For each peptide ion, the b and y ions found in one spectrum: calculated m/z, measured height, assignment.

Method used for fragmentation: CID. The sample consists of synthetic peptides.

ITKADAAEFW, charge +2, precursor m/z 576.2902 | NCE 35
- {205.10, 44} <y1>
- {215.14, 5} <b2>
- {343.23, 3} <b3>
- {352.17, 93} <y2>
- {400.71, 1} <b8 2+>
- {414.27, 5} <b4>
- {474.25, 17} <b9 2+>
- {481.21, 12} <y3>
- {519.75, 3} <y9 2+>
- {529.30, 15} <b5>
- {552.25, 16} <y4>
- {600.34, 21} <b6>
- {623.28, 7} <y5>
- {671.37, 34} <b7>
- {738.31, 4} <y6>
- {800.41, 96} <b8>
- {809.35, 6} <y7>
- {937.44, 20} <y8>
- {947.48, 100} <b9>
- {1038.49, 5} <y9>

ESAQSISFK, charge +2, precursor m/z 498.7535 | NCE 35
- {147.11, 4} <y1>
- {288.12, 1} <b3>
- {294.18, 15} <y2>
- {355.20, 6} <y6 2+>
- {381.21, 100} <y3>
- {390.72, 8} <y7 2+>
- {416.18, 3} <b4>
- {434.23, 1} <y8 2+>
- {494.30, 6} <y4>
- {581.33, 100} <y5>
- {616.29, 3} <b6>
- {709.39, 10} <y6>
- {780.43, 7} <y7>

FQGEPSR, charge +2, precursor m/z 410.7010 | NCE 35
- {276.13, 50} <b2>
- {333.16, 10} <b3>
- {337.17, 5} <y6 2+>
- {359.20, 22} <y3>
- {462.20, 12} <b4>
- {488.25, 4} <y4>
- {545.27, 100} <y5>
- {673.33, 2} <y6>

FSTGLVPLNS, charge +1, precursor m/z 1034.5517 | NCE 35
- {430.23, 100} <y4>
- {506.26, 2} <b5>
- {529.30, 7} <y5>
- {605.33, 31} <b6>
- {699.40, 2} <y7>
- {702.38, 2} <b7>
- {800.45, 5} <y8>
- {815.47, 12} <b8>
- {929.51, 25} <b9>

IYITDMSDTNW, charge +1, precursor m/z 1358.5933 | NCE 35
- {390.24, 1} <b3>
- {491.29, 3} <b4>
- {606.31, 24} <b5>
- {622.25, 3} <y5>
- {737.35, 28} <b6>
- {753.29, 16} <y6>
- {824.39, 17} <b7>
- {868.31, 7} <y7>
- {939.41, 47} <b8>
- {969.36, 18} <y8>
- {1040.46, 75} <b9>
- {1082.45, 15} <y9>
- {1154.50, 100} <b10>
- {1245.51, 6} <y10>

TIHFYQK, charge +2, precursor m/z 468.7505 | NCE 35
- {215.14, 5} <b2>
- {352.20, 10} <b3>
- {361.68, 100} <y5 2+>
- {418.23, 3} <y6 2+>
- {438.23, 7} <y3>
- {499.27, 3} <b4>
- {585.30, 15} <y4>
- {662.33, 2} <b5>
- {722.36, 33} <y5>
- {790.39, 4} <b6>